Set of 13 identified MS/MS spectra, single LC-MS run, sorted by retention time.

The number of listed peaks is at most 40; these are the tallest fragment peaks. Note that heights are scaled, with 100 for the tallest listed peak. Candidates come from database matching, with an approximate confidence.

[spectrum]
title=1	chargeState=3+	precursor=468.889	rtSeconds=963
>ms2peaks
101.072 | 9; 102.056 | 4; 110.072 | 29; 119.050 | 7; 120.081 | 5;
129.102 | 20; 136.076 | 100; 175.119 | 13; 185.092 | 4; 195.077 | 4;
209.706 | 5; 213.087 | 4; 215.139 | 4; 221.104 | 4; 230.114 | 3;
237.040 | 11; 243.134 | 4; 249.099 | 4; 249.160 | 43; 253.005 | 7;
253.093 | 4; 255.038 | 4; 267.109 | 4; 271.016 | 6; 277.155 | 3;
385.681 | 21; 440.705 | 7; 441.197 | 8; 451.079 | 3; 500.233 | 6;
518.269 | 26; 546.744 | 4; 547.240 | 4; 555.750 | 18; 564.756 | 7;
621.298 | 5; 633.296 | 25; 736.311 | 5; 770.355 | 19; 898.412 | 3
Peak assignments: {"y1 +R": 175.119, "y5": 518.269, "y6 +D": 633.296, "y7 +H": 770.355, "y7²⁺": 385.681, "y8 +Q": 898.412, "y9²⁺ +T": 500.233, "y10²⁺ +E": 564.756, "y11²⁺ +I": 621.298, "b2 +YI": 277.155, "y8-H2O²⁺": 440.705, "y8-NH3²⁺": 441.197, "y10-H2O²⁺": 555.750, "a2": 249.160, "IE-CO internal": 215.139, "TQ internal": 230.114, "IE internal": 243.134, "HD internal": 253.093, "Imm-Q": 101.072, "Imm-E": 102.056, "Imm-H": 110.072, "Imm-Y": 136.076}
ID: YIETQHDGSQAR, confident
Calculated mass: 1403.6430 Da

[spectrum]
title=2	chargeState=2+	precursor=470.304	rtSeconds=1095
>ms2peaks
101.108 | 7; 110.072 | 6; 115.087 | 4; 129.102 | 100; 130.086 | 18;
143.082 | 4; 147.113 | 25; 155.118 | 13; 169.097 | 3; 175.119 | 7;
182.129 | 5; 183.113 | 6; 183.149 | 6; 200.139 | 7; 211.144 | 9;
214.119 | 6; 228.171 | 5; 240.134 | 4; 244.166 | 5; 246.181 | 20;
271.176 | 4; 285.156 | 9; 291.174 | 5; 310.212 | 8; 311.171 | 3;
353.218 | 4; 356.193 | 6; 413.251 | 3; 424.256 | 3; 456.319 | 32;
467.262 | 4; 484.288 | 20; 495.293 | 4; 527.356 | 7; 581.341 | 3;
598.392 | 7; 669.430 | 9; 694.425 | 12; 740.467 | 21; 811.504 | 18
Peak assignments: {"y1 +K": 147.113, "y2 +V": 246.181, "y4 +PI": 456.319, "y5 +A": 527.356, "y6 +A": 598.392, "y7 +A": 669.430, "y8 +A": 740.467, "y9 +A": 811.504, "b2 +KA": 200.139, "b3 +A": 271.176, "b5 +AA": 413.251, "b6 +A": 484.288, "b7 +P": 581.341, "b7²⁺": 291.174, "b8 +I": 694.425, "y1-H2O": 129.102, "y1-NH3": 130.086, "y2-H2O": 228.171, "b2-H2O": 182.129, "b2-NH3": 183.113, "b6-NH3": 467.262, "a1": 101.108, "AA-CO internal": 115.087, "AA internal": 143.082, "AP internal": 169.097, "PI-CO internal": 183.149, "PI internal": 211.144, "AAA internal": 214.119, "AAP internal": 240.134, "AAAA internal": 285.156, "PIV internal": 310.212, "AAAP internal": 311.171, "AAPI internal": 353.218}
ID: KAAAAAPIVK, confident
Calculated mass: 938.5913 Da

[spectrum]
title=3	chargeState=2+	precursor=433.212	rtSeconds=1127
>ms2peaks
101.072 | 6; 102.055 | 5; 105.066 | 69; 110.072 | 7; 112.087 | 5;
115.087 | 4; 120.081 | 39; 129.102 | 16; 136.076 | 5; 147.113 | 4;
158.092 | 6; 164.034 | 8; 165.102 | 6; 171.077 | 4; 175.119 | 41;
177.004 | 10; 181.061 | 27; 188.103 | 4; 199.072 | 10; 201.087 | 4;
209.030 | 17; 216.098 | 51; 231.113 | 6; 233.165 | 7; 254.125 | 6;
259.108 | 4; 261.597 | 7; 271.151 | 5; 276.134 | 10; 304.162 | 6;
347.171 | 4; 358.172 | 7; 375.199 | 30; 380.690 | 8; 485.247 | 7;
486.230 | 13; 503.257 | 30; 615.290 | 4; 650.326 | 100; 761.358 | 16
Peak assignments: {"y1 +R": 175.119, "y2 +E": 304.162, "y3 +A": 375.199, "y4 +Q": 503.257, "y5 +F": 650.326, "b2 +SQ": 216.098, "y1-NH3": 158.092, "y3-NH3": 358.172, "y4-H2O": 485.247, "y4-NH3": 486.230, "y6-NH3": 761.358, "y6-H2O²⁺": 380.690, "b2-NH3": 199.072, "a2": 188.103, "AE internal": 201.087, "QF internal": 276.134, "FQA internal": 347.171, "Imm-Q": 101.072, "Imm-E": 102.055, "Imm-R-NH3": 112.087, "Imm-F": 120.081}
ID: SQFQAER, confident
Calculated mass: 864.4090 Da

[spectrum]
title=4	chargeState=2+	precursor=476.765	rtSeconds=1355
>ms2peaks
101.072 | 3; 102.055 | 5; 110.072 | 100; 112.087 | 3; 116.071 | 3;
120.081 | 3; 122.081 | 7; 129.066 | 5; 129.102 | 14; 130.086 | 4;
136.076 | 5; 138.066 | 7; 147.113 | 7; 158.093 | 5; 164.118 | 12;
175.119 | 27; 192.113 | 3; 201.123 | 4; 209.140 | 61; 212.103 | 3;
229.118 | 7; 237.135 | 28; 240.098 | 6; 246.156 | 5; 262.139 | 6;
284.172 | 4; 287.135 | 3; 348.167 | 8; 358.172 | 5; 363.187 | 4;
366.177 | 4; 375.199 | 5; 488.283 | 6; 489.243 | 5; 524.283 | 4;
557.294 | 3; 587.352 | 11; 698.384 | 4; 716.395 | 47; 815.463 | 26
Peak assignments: {"y1 +R": 175.119, "y3 +AE": 375.199, "y4 +L": 488.283, "y5 +V": 587.352, "y6 +E": 716.395, "y7 +V": 815.463, "b2 +HV": 237.135, "b3 +E": 366.177, "y1-NH3": 158.093, "y2-NH3": 287.135, "y3-NH3": 358.172, "y6-H2O": 698.384, "b3-H2O": 348.167, "a2": 209.140, "VE-CO internal": 201.123, "VE internal": 229.118, "Imm-E": 102.055, "Imm-H": 110.072, "Imm-R-NH3": 112.087}
ID: HVEVLAER, confident
Calculated mass: 951.5138 Da

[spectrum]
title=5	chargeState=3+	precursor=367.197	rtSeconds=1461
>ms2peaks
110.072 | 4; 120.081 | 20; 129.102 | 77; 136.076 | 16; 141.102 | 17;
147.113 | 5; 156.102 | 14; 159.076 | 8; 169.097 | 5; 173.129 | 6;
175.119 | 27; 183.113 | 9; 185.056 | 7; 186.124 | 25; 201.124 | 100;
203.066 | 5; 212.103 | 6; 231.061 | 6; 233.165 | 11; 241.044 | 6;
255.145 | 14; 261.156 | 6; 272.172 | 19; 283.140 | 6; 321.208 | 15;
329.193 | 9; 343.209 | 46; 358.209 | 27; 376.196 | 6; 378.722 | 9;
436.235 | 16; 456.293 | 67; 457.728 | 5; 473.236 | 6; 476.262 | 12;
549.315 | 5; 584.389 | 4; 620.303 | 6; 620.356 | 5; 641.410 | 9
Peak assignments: {"y1 +R": 175.119, "y2 +P": 272.172, "y3 +A": 343.209, "y4 +I": 456.293, "y5 +K": 584.389, "y6 +G": 641.410, "y6²⁺": 321.208, "y7²⁺ +D": 378.722, "y8²⁺ +D": 436.235, "y2-NH3": 255.145, "a2": 201.124, "AP-CO internal": 141.102, "AP internal": 169.097, "GK internal": 186.124, "DD-CO internal": 203.066, "DD internal": 231.061}
ID: DIDDGKIAPR, confident
Calculated mass: 1098.5669 Da

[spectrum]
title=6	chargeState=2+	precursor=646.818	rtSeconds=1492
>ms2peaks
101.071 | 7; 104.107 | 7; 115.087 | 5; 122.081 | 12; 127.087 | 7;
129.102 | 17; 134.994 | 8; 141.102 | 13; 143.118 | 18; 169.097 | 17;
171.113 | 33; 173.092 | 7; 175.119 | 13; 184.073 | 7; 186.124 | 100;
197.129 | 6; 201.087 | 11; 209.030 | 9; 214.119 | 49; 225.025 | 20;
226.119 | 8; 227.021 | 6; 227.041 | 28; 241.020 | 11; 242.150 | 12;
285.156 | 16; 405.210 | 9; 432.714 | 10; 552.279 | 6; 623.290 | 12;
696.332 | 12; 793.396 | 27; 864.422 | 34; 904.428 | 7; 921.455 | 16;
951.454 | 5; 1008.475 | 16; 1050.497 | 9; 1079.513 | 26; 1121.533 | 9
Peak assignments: {"y4": 405.210, "y5 +F": 552.279, "y7 +GS": 696.332, "y9 +PA": 864.422, "y9²⁺": 432.714, "y10 +S": 951.454, "y11 +G": 1008.475, "y12 +A": 1079.513, "b2 +NV": 214.119, "b3 +A": 285.156, "y1-H2O": 129.102, "a2": 186.124, "PA-CO internal": 141.102, "VA-CO internal": 143.118, "PA internal": 169.097, "VA internal": 171.113, "PAG internal": 226.119}
ID: NVAGSPAGSFSGNK, confident
Calculated mass: 1291.6157 Da

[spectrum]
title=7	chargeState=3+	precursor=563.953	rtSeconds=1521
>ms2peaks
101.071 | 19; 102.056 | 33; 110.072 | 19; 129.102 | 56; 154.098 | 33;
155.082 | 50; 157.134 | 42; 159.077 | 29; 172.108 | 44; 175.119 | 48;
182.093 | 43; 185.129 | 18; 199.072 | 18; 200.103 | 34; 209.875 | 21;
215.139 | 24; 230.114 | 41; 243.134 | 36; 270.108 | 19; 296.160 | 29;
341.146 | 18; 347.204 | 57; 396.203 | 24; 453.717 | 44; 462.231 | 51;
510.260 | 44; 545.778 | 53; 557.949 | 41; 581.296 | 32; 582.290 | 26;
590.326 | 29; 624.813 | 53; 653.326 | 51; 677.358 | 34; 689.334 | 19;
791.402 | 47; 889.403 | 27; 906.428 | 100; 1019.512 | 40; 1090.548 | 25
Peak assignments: {"y1 +R": 175.119, "y3 +TA": 347.204, "y4 +D": 462.231, "y5 +K": 590.326, "y6 +S": 677.358, "y7 +N": 791.402, "y7²⁺": 396.203, "y8 +D": 906.428, "y8²⁺": 453.717, "y9 +I": 1019.512, "y9²⁺": 510.260, "y10 +A": 1090.548, "y10²⁺": 545.778, "y11²⁺ +A": 581.296, "y12²⁺ +S": 624.813, "y13²⁺ +E": 689.334, "b2 +QA": 200.103, "y8-NH3": 889.403, "b2-H2O": 182.093, "b3-NH3": 296.160, "b6-H2O": 582.290, "b7-H2O": 653.326, "a1": 101.071, "a2": 172.108, "p-H2O³⁺": 557.949, "AL-CO internal": 157.134, "SA internal": 159.077, "AL internal": 185.129, "LE-CO internal": 215.139, "SAA internal": 230.114, "LE internal": 243.134, "Imm-E": 102.056}
ID: QALESAAIDNSKDTAR, confident
Calculated mass: 1688.8329 Da

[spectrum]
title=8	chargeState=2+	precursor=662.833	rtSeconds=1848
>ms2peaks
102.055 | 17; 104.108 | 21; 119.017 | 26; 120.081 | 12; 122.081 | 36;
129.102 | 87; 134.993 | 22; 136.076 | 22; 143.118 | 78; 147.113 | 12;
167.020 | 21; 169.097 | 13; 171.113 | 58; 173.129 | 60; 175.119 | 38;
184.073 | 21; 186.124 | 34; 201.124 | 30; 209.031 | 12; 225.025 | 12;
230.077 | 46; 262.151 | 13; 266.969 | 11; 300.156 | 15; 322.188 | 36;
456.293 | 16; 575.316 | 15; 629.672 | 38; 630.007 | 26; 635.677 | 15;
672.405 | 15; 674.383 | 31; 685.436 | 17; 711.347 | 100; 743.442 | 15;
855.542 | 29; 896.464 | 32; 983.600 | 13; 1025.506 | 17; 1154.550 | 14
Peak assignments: {"y1 +R": 175.119, "y2 +F": 322.188, "y5 +PYE": 711.347, "y7 +GK": 896.464, "y8 +E": 1025.506, "y9 +E": 1154.550, "b2 +GL": 171.113, "b3 +E": 300.156, "a2": 143.118, "Imm-E": 102.055, "Imm-F": 120.081, "Imm-Y": 136.076}
ID: GLEEGKPYEFR, confident
Calculated mass: 1323.6459 Da

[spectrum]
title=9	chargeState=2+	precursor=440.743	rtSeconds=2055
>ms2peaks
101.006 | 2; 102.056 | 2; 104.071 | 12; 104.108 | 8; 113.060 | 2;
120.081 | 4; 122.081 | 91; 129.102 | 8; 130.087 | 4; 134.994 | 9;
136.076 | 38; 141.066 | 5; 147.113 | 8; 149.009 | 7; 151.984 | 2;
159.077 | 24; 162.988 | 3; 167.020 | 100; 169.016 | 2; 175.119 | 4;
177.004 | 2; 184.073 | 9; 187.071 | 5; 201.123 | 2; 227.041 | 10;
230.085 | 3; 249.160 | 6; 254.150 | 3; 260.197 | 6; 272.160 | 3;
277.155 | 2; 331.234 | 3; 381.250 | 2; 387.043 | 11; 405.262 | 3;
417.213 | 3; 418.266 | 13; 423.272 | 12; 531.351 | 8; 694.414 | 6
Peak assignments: {"y1 +K": 147.113, "y2 +L": 260.197, "y3 +A": 331.234, "y4 +S": 418.266, "y5 +I": 531.351, "y6 +Y": 694.414, "b2 +DA": 187.071, "y1-H2O": 129.102, "y1-NH3": 130.087, "y4-NH3²⁺": 201.123, "a2": 159.077, "ISA-H2O internal": 254.150, "ISA internal": 272.160, "Imm-Y": 136.076}
ID: DAYISALK, confident
Calculated mass: 879.4702 Da

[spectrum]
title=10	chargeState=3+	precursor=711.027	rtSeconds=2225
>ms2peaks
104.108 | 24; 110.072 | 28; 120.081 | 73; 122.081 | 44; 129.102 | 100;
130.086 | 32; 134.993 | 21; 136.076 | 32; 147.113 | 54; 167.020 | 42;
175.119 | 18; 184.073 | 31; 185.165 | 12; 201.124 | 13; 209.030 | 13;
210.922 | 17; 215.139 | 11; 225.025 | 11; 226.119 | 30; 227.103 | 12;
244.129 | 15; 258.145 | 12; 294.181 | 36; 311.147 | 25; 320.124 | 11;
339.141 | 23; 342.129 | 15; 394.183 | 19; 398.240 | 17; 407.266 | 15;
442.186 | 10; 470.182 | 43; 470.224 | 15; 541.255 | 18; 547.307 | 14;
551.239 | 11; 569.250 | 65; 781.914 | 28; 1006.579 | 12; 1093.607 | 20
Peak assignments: {"y1 +K": 147.113, "y2 +F": 294.181, "y3 +L": 407.266, "y9": 1093.607, "y9²⁺": 547.307, "y13²⁺": 781.914, "b4": 339.141, "b5 +M": 470.182, "b6 +V": 569.250, "y1-H2O": 129.102, "y1-NH3": 130.086, "b3-H2O": 184.073, "b6-H2O": 551.239, "a4": 311.147, "a5": 442.186, "a6": 541.255, "PQ internal": 226.119, "PE internal": 227.103, "DK internal": 244.129, "PED internal": 342.129, "PEDK internal": 470.224, "Imm-H": 110.072, "Imm-F": 120.081, "Imm-Y": 136.076}
ID: GSGHMVPEDKPQQAYVLFK, fairly confident
Calculated mass: 2130.0568 Da

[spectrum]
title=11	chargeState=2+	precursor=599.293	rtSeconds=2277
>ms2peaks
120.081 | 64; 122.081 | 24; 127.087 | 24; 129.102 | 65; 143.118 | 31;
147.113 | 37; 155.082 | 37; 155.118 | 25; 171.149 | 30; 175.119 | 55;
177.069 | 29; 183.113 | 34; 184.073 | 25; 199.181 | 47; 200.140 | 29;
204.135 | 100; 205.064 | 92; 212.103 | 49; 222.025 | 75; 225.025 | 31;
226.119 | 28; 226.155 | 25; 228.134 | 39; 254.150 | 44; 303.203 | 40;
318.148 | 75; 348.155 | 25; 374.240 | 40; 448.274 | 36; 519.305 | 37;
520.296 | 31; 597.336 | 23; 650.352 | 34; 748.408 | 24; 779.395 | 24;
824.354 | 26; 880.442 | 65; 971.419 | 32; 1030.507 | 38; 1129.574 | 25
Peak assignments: {"y1 +K": 147.113, "y2 +G": 204.135, "y3 +V": 303.203, "y4 +A": 374.240, "y6 +FE": 650.352, "y7 +E": 779.395, "y8 +T": 880.442, "b2 +M(+15.99)G": 205.064, "b3 +L": 318.148, "b7": 824.354, "y1-H2O": 129.102, "b3-CH4SO": 254.150, "a2": 177.069, "AVG internal": 228.134, "FEA internal": 348.155, "Imm-F": 120.081}
ID: M(+15.99)GLTEFEAVGK, fairly confident
Calculated mass: 1196.5747 Da

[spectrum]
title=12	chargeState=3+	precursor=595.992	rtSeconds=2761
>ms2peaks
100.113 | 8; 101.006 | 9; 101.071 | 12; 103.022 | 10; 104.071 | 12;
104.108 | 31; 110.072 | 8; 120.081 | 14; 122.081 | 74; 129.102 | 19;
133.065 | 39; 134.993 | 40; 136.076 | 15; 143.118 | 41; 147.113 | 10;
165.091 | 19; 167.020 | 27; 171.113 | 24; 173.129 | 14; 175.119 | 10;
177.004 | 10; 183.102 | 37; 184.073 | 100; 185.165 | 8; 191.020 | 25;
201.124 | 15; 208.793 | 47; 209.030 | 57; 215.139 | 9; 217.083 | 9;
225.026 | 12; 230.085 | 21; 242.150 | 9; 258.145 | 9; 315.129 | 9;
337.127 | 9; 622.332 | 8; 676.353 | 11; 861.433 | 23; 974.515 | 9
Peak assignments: {"y1 +K": 147.113, "y6": 676.353, "y8 +GQ": 861.433, "y9 +L": 974.515, "b2 +AV": 171.113, "b3 +A": 242.150, "y1-H2O": 129.102, "y2-H2O": 258.145, "a2": 143.118, "Imm-Q": 101.071}
ID: AVADQLTLLGQTEAVEK, fairly confident
Calculated mass: 1784.9520 Da

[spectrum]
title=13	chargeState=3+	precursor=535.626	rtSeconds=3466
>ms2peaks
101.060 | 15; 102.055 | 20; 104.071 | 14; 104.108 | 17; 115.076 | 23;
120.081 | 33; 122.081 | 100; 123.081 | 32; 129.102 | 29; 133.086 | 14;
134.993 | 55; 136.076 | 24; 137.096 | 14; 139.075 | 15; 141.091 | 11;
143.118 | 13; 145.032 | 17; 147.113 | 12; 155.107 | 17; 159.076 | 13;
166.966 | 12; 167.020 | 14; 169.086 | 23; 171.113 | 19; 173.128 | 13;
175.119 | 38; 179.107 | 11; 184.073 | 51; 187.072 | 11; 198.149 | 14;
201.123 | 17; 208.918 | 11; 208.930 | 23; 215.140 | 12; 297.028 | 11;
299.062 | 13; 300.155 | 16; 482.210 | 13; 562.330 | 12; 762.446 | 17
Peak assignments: {"y1 +R": 175.119, "y5": 562.330, "y7 +SL": 762.446, "b2 +IG": 171.113, "b3 +E": 300.155, "a2": 143.118, "Imm-E": 102.055}
ID: IGELSASNASLSATKR, fairly confident
Calculated mass: 1603.8529 Da

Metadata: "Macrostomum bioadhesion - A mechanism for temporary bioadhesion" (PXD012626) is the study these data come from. The material is from Macrostomum lignano. Sample conditions: strain: DV1. Digested with trypsin. Tandem mass spectra were obtained on Q Exactive by means of HCD fragmentation.